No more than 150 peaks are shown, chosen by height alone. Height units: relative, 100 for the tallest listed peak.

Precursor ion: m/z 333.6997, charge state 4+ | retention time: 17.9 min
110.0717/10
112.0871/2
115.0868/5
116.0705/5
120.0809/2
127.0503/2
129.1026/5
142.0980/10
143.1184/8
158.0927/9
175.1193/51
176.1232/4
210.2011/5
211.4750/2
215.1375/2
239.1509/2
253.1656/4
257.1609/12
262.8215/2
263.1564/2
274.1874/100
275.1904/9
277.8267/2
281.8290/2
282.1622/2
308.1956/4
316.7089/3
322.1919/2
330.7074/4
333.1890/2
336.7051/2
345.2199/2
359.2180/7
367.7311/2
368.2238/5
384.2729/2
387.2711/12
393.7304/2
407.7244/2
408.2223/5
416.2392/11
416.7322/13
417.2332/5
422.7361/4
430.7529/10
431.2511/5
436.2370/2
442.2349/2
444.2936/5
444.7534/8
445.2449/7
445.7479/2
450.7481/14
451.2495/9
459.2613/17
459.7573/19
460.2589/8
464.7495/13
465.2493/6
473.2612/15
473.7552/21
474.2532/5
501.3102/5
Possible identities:
  IRRPHGNGGIVR: firm
Modifications: none
Precursor mass error: +0.2 ppm
Bond coverage: 7 of 11
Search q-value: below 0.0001
Neutral mass: 1330.770 Da
Order taken from the database: I1-H5
Identified fragments: immonium H = 110.0717 | immonium R-17 = 112.0871 | y1-17 = 158.0927 | y1 = 175.1193 | y1 13C = 176.1232 | b2-17 = 253.1656 | y2-17 = 257.1609 | y2 = 274.1874 | y2 13C = 275.1904 | b7^3 = 277.8267 | b5-17^2 = 322.1919 | b5^2 = 330.7074 | b6^2 = 359.2180 | y3 = 387.2711 | b7-17^2 = 407.7244 | b7^2 = 416.2392 | b8-17^2 = 436.2370 | y4 = 444.2936 | b8^2 = 444.7534 | b9-17^2 = 464.7495 | b9-17^2 13C = 465.2493 | b9^2 = 473.2612 | y5 = 501.3102

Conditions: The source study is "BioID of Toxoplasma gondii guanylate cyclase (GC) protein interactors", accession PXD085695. In terms of species, the sample is from Toxoplasma gondii RH. The sample: strain: RH; material: tachyzoites (purified from human foreskin fibroblasts); treatment: biotin 160 µM; time: 18 h; medium: D10 medium on human foreskin fibroblasts; extract: streptavidin pull-down of biotinylated proteins, on-bead trypsin digest. The digestion used trypsin. Run on Q Exactive.